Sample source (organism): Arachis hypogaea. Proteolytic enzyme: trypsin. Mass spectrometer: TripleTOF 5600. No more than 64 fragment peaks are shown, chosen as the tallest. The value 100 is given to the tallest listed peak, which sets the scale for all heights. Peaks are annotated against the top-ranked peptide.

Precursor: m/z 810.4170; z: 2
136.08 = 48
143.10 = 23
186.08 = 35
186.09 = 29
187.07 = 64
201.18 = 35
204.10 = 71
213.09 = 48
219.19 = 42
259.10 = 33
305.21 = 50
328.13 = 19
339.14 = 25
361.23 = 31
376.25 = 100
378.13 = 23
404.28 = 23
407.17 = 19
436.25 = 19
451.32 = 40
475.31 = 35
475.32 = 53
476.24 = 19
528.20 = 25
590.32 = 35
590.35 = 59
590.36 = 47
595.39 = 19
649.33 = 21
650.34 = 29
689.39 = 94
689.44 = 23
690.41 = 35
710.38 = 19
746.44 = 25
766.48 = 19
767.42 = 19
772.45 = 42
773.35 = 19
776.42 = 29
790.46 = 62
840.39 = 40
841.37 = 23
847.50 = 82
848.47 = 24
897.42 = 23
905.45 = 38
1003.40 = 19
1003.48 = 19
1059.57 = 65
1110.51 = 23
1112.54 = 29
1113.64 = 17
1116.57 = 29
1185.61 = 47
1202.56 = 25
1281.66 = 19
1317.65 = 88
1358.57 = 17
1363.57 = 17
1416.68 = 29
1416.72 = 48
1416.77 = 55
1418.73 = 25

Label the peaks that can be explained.
mz,ion
376.25,b1
1317.65,b11
847.50,b6
204.10,y2
1059.57,b8
187.07,y2-NH3
790.46,b5
590.35,b3
475.32,b2
305.21,whole tag
1416.72,b12
1185.61,b10-H2O
772.45,b5-H2O
1116.57,b9
773.35,y8

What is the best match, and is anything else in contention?
[+304.2054]-AVDVTGPDGSNVQG
Match confidence: secure, 99%

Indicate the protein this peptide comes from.
Uncharacterized protein (Ahy_B03g067931, A0A445A8H5), residues 64 to 77.

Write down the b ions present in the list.
b1, b2, b3, b5, b6, b8, b9, b11 and b12.

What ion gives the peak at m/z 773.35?
The signal at m/z 773.35 corresponds to y8, namely the last 8 residues (PDGSNVQG), charge 1+.